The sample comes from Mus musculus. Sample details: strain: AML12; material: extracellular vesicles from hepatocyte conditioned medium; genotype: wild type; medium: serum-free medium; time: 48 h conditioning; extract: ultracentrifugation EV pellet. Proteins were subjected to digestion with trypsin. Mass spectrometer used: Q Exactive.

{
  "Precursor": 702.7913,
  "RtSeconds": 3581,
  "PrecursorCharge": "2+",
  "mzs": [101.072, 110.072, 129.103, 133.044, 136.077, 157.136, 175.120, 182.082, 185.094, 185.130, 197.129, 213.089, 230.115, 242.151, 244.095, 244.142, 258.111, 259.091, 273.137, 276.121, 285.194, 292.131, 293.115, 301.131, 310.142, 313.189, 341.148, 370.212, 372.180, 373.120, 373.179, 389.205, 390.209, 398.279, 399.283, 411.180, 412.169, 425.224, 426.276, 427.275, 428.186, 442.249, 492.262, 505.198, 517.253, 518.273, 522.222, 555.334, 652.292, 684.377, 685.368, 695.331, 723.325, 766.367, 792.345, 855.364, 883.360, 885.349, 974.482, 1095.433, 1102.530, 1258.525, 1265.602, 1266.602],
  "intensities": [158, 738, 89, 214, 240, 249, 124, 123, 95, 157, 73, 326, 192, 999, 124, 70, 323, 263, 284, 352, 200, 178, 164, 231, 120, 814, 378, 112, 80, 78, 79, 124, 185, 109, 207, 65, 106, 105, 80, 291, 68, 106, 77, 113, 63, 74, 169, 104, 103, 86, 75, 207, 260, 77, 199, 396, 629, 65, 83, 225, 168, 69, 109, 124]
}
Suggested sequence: SRFTC(cam)AC(cam)PDQY - 99%
Modifications: carbamidomethylation on C5 and carbamidomethylation on C7
Precursor error: +5.9 ppm
Backbone bonds with an ion: 7 of 10
Source protein: Factor VII-activating protease (Habp2, Q8K0D2)
Residues: 170-180
Observed mass: 1403.568 Da
Peptide ends: one end was not made by the enzyme
Residues whose order the peaks leave open: S1-R2, F3-T4, P8-D9
Peak identities: y1 182.082, y2 310.142, y4 522.222, b2 244.142, b4 492.262, b5 652.292, b6 723.325, b7 883.360, b9 1095.433, y2-H2O 292.131, y2-NH3 293.115, y4-NH3 505.198, a6 695.331, a7 855.364, immonium Q 101.072, immonium C(cam) 133.044, immonium Y 136.077